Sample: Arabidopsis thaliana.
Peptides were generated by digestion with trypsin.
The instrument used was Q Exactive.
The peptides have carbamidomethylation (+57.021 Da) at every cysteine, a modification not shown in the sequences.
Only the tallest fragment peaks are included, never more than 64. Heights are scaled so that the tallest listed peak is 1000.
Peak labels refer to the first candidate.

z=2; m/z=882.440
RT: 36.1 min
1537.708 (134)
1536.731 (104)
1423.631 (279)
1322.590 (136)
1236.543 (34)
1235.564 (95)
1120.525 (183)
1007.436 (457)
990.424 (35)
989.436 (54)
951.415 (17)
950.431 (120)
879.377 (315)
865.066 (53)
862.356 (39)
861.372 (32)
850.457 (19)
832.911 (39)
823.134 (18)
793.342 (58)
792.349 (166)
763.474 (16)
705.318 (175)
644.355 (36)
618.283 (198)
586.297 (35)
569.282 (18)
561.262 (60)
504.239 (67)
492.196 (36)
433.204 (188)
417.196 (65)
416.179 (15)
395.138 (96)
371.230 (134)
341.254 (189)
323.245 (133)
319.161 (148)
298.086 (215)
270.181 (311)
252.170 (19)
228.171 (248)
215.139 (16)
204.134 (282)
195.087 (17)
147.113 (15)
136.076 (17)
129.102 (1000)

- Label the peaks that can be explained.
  {"147.113": "y1 +K", "204.134": "y2 +G", "319.161": "y3 +N[+0.9840]", "433.204": "y4 +N", "504.239": "y5 +A", "561.262": "y6 +G", "618.283": "y7 +G", "705.318": "y8 +S", "792.349": "y9 +S", "879.377": "y10 +S", "950.431": "y11 +A", "1007.436": "y12 +G", "1120.525": "y13 +L", "1235.564": "y14 +D", "1322.590": "y15 +S", "1423.631": "y16 +T", "1536.731": "y17 +L", "832.911": "y18++ +K", "228.171": "b2 +VK", "341.254": "b3 +L", "644.355": "b6 +TSD", "129.102": "y1-H2O", "416.179": "y4-NH3", "861.372": "y10-H2O", "862.356": "y10-NH3", "989.436": "y12-H2O", "990.424": "y12-NH3", "323.245": "b3-H2O", "215.139": "int. LT", "417.196": "int. LTSD"}

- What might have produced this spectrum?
    VKLTSDLGASSSGGANN[+0.9840]GK | 99%